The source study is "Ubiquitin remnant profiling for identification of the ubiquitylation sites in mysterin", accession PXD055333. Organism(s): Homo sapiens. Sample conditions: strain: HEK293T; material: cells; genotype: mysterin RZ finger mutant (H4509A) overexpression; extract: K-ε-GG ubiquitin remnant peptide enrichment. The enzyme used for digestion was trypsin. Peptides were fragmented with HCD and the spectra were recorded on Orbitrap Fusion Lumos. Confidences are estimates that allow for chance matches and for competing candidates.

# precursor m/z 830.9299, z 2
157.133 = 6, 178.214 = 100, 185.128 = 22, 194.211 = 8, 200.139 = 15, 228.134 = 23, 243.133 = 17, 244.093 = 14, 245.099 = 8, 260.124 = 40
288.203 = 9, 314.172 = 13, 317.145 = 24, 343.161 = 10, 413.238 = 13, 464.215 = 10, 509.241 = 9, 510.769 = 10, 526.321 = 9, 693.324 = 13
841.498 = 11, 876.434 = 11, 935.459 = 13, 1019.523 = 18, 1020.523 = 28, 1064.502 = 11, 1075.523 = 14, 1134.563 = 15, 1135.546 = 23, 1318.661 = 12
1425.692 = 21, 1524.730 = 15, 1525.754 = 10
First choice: LALEVAEK(+114.04)AGTFGPGS (near certain, 98%)
Modified residues: a diglycine remnant of ubiquitin on K8; Molecular formula: C73H117N19O25; Theoretical neutral mass: 1659.8468 Da; Precursor mass error: -0.9 ppm; Backbone bonds with an ion: 8 of 15; Source protein: Trafficking protein particle complex subunit 4 (TRAPPC4, Q9Y296); Residues: 204-219; Species: Homo sapiens; Precursor neutral mass: 1659.845 Da; Residues whose order the peaks leave open: L1-A2, L3-V5, A9-T11, P14-S16
Peak assignments:
157.133  a2
185.128  b2
260.124  y3
314.172  ALE internal
317.145  y4
413.238  ALEV internal
464.215  y5
526.321  b5
693.324  y8
935.459  y9
1064.502  y10
1135.546  y11